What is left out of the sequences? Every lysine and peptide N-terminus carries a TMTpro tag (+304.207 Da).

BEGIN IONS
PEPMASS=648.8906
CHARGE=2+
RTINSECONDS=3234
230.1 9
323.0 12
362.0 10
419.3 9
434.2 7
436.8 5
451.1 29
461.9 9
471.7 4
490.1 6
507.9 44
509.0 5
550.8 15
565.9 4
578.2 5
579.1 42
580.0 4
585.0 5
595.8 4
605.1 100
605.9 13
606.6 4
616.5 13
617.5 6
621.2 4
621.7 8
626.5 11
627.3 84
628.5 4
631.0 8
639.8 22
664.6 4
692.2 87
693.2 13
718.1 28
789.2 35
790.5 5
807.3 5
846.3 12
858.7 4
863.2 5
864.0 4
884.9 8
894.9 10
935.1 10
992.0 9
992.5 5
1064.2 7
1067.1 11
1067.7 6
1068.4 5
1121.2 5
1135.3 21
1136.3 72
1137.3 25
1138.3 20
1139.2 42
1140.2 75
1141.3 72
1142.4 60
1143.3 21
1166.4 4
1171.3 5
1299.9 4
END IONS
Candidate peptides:
1. GGADLAGK (99%)
Elemental formula: C44[13C]14H99N11[15N]4O17 | Calculated monoisotopic mass: 1295.7694 Da | Bonds covered: 6 of 7 | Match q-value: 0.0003 | Measured neutral mass: 1295.767 Da
Labelled peaks: 451.1 y1; 507.9 y2; 579.1 y3; 692.2 y4; 807.3 y5; 362.0 b1; 605.1 b4; 718.1 b5; 789.2 b6; 846.3 b7; 461.9 a3; 639.8 precursor-18^2; 509.0 y2+i; 580.0 y3+i; 693.2 y4+i

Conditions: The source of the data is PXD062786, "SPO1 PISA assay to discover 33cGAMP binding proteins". Sample source (organism): Bacillus phage SPO1. Proteins were cut into peptides with trypsin. Acquisition: CID on Orbitrap Eclipse. Low-resolution MS/MS; allow 0.5 m/z on fragment masses.